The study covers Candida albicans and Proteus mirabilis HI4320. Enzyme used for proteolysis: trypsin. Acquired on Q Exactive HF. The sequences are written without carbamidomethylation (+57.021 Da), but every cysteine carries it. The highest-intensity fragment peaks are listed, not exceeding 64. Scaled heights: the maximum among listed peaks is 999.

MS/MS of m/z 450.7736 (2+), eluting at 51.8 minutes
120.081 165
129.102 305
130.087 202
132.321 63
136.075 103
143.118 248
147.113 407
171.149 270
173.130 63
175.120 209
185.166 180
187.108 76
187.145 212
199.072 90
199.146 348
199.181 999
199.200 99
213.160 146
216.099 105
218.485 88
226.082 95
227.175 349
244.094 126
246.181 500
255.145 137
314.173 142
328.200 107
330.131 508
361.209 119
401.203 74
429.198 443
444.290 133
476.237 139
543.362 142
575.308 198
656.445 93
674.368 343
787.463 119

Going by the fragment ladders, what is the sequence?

The precursor's neutral mass is 899.533 Da, given m/z 450.7736 and charge 2+.

y ladder from the C-terminus, baseline water + proton = 19.018:
y1 147.113: +128.095 = K
y2 246.181: +99.068 = V
y3 361.209: +115.028 = D
y4 476.237: +115.028 = D
y5 575.308: +99.071 = V
y6 674.368: +99.060 = V
y7 787.463: +113.095 = L/I
MH+ minus the last y ion: 113.08 = L/I

The peptide comes out as LLVVDDVK, calculated mass 899.533 Da. The ladders do not distinguish L from I.

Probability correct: 99%
Annotation:
mz,ion
129.102,y1-H2O
130.087,y1-NH3
147.113,y1
171.149,internal-VV-CO
185.166,internal-LV-CO
199.146,internal-VV
199.181,a2
213.160,internal-LV
227.175,b2
246.181,y2
314.173,internal-VVD
330.131,internal-VDD
361.209,y3
429.198,internal-VVDD
476.237,y4
575.308,y5
674.368,y6
787.463,y7